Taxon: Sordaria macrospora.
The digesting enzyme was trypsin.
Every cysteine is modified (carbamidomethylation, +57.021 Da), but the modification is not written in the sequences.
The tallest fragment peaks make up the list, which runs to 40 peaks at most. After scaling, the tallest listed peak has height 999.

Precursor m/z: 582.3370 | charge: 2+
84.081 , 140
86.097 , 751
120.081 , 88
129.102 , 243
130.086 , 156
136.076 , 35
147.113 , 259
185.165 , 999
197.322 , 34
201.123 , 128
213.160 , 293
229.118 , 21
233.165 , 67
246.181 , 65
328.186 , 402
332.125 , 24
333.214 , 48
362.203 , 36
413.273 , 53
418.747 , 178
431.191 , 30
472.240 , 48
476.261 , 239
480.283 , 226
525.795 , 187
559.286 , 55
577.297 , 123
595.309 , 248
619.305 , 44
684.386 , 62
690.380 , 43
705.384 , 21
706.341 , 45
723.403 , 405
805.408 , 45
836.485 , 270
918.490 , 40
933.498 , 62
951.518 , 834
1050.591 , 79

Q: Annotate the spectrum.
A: 147.113 (y1), 246.181 (y2), 333.214 (y3), 480.283 (y4), 595.309 (y5), 723.403 (y6), 362.203 (y6(2+)), 836.485 (y7), 418.747 (y7(2+)), 951.518 (y8), 476.261 (y8(2+)), 1050.591 (y9), 525.795 (y9(2+)), 213.160 (b2), 328.186 (b3), 684.386 (b6), 918.490 (b8), 129.102 (y1-H2O), 130.086 (y1-NH3), 577.297 (y5-H2O), 705.384 (y6-H2O), 933.498 (y8-H2O), 185.165 (a2), 201.123 (internal-DI-CO), 229.118 (internal-DI), 472.240 (internal-DIKD), 84.081 (imm(K-NH3)), 86.097 (imm(L/I)), 120.081 (imm(F))

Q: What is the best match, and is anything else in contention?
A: LVDIKDFSVK (99%)

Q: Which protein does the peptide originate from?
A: 1,3-beta-glucanosyltransferase (SMACR_06772, A0A8S8ZPZ2), residues 394 to 403.

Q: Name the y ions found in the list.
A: y1, y2, y3, y4, y5, y6, y7, y8 and y9.

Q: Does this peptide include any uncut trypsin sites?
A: Missed after K5; count 1.